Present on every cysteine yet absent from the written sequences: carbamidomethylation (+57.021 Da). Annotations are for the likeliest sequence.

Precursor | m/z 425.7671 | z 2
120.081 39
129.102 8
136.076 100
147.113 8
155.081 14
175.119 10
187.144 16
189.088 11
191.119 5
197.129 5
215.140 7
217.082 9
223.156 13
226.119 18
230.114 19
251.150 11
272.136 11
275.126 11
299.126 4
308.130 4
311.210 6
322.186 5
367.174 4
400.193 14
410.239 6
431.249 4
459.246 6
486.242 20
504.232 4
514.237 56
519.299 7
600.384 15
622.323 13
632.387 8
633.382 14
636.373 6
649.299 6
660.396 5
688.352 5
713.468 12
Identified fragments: y1 175.119, y5 600.384, y6 713.468, b2 251.150, b3 322.186, a2 223.156
Peptide call: HIAQLIR
Confidence: very low
Other possibilities: HLQLAVR[Methyl], very low

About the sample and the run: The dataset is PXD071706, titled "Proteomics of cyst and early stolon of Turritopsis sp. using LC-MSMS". Enzyme: trypsin. MS2 spectra: HCD, acquired on LTQ Orbitrap.